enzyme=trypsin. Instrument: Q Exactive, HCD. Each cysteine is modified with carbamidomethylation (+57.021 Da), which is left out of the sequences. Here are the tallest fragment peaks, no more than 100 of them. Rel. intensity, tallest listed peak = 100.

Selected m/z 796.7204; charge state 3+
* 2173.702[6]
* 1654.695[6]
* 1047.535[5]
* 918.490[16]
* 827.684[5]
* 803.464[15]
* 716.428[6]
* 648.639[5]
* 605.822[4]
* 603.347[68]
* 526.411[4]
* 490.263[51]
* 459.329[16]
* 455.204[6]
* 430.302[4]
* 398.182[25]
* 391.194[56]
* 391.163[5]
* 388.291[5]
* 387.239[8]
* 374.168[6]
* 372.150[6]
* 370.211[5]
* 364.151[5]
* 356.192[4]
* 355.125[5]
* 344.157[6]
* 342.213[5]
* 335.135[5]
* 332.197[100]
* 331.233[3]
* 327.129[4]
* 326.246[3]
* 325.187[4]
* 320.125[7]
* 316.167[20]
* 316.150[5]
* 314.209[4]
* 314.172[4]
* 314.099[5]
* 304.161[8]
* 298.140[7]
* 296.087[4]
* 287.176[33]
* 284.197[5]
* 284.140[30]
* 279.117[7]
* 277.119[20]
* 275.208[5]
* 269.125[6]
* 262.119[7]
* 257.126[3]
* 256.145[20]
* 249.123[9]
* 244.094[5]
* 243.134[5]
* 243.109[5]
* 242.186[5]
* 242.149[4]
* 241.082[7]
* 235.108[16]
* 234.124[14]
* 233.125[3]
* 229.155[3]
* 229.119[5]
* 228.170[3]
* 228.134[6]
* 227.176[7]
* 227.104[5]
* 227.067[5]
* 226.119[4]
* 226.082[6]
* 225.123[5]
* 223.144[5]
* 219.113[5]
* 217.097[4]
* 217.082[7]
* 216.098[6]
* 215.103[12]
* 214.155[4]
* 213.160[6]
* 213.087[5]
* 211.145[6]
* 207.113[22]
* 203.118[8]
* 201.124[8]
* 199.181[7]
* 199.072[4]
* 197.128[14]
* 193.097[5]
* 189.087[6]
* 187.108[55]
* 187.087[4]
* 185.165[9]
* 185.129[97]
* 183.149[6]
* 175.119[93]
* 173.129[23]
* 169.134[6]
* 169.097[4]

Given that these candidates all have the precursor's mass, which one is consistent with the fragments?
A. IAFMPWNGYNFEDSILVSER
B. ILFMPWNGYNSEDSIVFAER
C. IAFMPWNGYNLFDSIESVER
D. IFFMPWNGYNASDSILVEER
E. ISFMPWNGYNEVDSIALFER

Answer A: IAFMPWNGYNFEDSILVSER.

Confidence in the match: 0.99
Fragment assignments: 175.119 (y1+), 304.161 (y2+), 391.194 (y3+), 490.263 (y4+), 603.347 (y5+), 716.428 (y6+), 803.464 (y7+), 918.490 (y8+), 1047.535 (y9+), 185.129 (b2+), 332.197 (b3+), 374.168 (y3-NH3+), 1654.695 (b14-H2O+), 169.097 (int(VS-H2O)), 173.129 (int(SI-CO)), 185.165 (int(LV-CO)), 187.108 (int(VS)), 189.087 (int(SE-CO)), 199.072 (int(SE-H2O)), 199.181 (int(IL-CO)), 201.124 (int(SI)), 213.160 (int(LV)), 217.082 (int(SE)), 219.113 (int(AF)), 227.176 (int(IL)), 234.124 (int(NF-CO)), 249.123 (int(FE-CO)), 256.145 (int(PW-CO)), 262.119 (int(NF)), 277.119 (int(FE)), 279.117 (int(FM)), 284.140 (int(PW)), 298.140 (int(DSI-H2O)), 314.209 (int(SIL)), 316.150 (int(DSI)), 326.246 (int(ILV)), 335.135 (int(NGY)), 391.163 (int(NFE)), 398.182 (int(PWN)), 455.204 (int(PWNG))